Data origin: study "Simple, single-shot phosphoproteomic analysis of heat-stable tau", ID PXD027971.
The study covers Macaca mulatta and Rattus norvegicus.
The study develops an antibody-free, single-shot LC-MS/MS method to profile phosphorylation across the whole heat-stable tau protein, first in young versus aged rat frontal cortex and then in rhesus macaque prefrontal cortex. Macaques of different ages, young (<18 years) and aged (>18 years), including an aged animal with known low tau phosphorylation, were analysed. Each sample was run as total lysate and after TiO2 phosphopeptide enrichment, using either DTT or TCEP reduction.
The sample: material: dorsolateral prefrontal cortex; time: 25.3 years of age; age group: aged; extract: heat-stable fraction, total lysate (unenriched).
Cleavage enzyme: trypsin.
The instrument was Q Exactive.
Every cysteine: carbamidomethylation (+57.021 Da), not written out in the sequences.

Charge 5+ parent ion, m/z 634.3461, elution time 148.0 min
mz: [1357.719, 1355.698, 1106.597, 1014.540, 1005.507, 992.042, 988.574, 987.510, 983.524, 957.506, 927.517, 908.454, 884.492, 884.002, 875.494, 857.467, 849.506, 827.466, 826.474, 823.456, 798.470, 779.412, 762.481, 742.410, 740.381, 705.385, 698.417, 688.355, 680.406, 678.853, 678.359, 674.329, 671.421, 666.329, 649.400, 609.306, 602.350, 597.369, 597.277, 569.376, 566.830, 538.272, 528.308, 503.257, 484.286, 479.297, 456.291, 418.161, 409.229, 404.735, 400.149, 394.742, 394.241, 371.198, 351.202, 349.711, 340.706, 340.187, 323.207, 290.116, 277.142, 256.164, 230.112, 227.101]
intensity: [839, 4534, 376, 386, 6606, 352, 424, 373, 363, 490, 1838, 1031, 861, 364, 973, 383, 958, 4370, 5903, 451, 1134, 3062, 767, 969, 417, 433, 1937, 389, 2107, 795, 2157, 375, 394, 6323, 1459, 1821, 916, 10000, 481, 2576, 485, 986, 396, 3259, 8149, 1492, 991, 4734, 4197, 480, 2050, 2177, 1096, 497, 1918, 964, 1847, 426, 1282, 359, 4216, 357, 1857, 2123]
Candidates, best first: {"RDVLITQMGTAQSIGLKPGPVPELGAEPHR": 0.99}
Monoisotopic mass: 3166.6921 Da
Error: +0.6 ppm
Share of listed intensity explained: 69%
Backbone bonds with an ion: 18 of 29
Neutral mass: 3166.694 Da
Assignments: {"227.101": "internal-PE", "230.112": "internal-TQ", "290.116": "internal-MGT", "340.187": "internal-PEL", "340.706": "b6-H2O++", "349.711": "b6++", "351.202": "internal-PGPV", "371.198": "b3", "404.735": "b7-H2O++", "409.229": "y3", "456.291": "a4", "484.286": "b4", "503.257": "y9++", "538.272": "y4", "569.376": "a5", "597.369": "b5", "609.306": "y5", "666.329": "y6", "678.359": "y13++", "680.406": "b6-H2O", "698.417": "b6", "742.410": "y14++", "779.412": "y7", "826.474": "b7", "884.002": "y17++", "908.454": "y8", "927.517": "y18++", "957.506": "b8", "1005.507": "y9", "1014.540": "b9", "1355.698": "y13"}